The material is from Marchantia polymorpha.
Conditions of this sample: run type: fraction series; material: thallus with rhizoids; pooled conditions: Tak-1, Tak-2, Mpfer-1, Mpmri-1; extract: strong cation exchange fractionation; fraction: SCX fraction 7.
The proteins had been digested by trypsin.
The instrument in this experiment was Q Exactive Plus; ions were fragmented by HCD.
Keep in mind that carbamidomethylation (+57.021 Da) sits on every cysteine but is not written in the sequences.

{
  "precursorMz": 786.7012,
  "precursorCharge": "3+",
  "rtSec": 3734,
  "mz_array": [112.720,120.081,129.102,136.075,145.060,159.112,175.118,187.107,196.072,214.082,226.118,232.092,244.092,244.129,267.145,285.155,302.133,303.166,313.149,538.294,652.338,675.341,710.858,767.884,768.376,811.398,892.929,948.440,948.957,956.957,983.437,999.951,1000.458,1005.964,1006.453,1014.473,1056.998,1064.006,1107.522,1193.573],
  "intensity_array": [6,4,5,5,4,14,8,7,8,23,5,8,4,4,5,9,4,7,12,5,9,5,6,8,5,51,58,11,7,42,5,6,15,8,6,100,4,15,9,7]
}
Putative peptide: GSSVDQYSNARPISEN(+0.98)NYLSR
Match confidence: 0.90
Could also be: GSSVDQYSNARPISENN(+0.98)YLSR - 0.05
PTMs: deamidation on N16 | Elemental formula: C98H152N30O38 | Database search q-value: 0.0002 | Source protein: acetyl-CoA C-acyltransferase (AXG93_4085s1170, A0A176WKD8)
Fragment matches under the best match: immonium Y = 136.075; b2 = 145.060; SV-CO internal = 159.112; y1 = 175.118; SV internal = 187.107; b3-H2O = 214.082; b3 = 232.092; DQ internal = 244.092; SVD internal = 302.133; b4-H2O = 313.149; y4 = 538.294; y5 = 652.338; y11 2+ = 675.341; y12 2+ = 710.858; y13 2+ = 767.884; y14 2+ = 811.398; y15 2+ = 892.929; y16-NH3 2+ = 948.440; y16 2+ = 956.957; y8 = 983.437; y17-NH3 2+ = 1005.964; y17 2+ = 1014.473; y18 2+ = 1064.006; y19 2+ = 1107.522; y10 = 1193.573